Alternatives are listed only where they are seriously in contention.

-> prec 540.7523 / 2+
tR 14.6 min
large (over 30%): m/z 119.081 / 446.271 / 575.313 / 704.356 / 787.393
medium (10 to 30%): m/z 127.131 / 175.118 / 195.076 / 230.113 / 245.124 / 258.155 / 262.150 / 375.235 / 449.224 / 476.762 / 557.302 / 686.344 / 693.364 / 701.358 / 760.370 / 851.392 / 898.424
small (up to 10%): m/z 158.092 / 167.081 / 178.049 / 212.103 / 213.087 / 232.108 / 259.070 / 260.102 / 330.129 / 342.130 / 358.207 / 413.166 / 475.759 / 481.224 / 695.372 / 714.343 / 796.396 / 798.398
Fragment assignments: y1-NH3 (158.092) | y1 (175.118) | b2-H2O (212.103) | b2-NH3 (213.087) | b2 (230.113) | y2-NH3 (245.124) | y2 (262.150) | int(EEA) (330.129) | y3-NH3 (358.207) | y3 (375.235) | y4 (446.271) | y8-H2O^2 (481.224) | y5-H2O (557.302) | y5 (575.313) | y6-H2O (686.344) | y6 (704.356) | y7-CH4SO (787.393) | y7 (851.392)
Candidate: TQM(ox)EEALSR - 0.99
PTMs: oxidation on M3; Formula: C42H73N13O18S; Mass error: -1.6 ppm; Matched intensity: 61%; From protein: ATP-dependent Clp protease proteolytic subunit (clpP, A0AA45LCV1); Protein positions: 158-166; Protein's organism: Actinosynnema pretiosum; Measured neutral mass: 1079.490 Da; Order not fixed by the main ion series: T1-Q2

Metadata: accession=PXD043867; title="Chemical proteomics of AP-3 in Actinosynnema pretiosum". The sample under study is from Actinosynnema pretiosum. The enzyme used for digestion was trypsin. Fragmentation was carried out by HCD, with Orbitrap Fusion Lumos as the instrument.